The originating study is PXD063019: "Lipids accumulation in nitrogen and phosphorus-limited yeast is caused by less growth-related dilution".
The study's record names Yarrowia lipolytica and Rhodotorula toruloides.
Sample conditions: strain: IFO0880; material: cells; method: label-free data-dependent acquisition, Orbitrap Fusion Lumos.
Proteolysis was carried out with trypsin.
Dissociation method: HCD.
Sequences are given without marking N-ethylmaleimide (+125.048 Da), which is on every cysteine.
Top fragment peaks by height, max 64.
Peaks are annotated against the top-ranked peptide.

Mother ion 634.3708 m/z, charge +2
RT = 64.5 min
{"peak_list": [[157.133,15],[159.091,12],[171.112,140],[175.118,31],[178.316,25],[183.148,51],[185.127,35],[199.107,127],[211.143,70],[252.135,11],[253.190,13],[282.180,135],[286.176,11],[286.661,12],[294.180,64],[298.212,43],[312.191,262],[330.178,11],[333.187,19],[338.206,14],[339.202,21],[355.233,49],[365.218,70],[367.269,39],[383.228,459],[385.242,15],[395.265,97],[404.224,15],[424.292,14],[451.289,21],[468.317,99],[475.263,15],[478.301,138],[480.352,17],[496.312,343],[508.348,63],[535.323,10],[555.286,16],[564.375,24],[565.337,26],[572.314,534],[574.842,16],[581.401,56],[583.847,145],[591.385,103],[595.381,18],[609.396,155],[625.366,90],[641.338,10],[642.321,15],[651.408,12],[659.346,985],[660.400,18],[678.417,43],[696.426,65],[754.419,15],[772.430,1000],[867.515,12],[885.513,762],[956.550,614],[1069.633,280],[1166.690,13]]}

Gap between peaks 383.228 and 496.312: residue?
With a residue mass of 113.084, leucine or isoleucine (L/I) matches the gap of 113.084.

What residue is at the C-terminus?
Arginine, written R.

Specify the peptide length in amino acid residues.
Residue count: 13.

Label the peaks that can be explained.
y1 175.118; y3 333.187; y4 404.224; y5 475.263; y6 572.314; y6 2+ 286.661; y7 659.346; y7 2+ 330.178; y8 772.430; y9 885.513; y10 956.550; y11 1069.633; y11 2+ 535.323; y12 1166.690; y12 2+ 583.847; b2 199.107; b3 312.191; b4 383.228; b5 496.312; b6 609.396; b7 696.426; y6-NH3 555.286; y7-H2O 641.338; y7-NH3 642.321; y8-H2O 754.419; y12-H2O 2+ 574.842; b3-H2O 294.180; b4-H2O 365.218; b5-H2O 478.301; b6-H2O 591.385; b7-H2O 678.417; a2 171.112; a4 355.233; a5 468.317; a6 581.401; p-H2O 2+ 625.366; internal LA-CO 157.133; internal PL-CO 183.148; internal LA 185.127; internal PL 211.143; internal PLA 282.180; internal LAL 298.212; internal ALLS 385.242; internal PLAL 395.265; internal PLALL 508.348; internal PLALLS 595.381

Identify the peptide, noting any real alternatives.
TPLALLSPAASAR
Chance of being right: 99%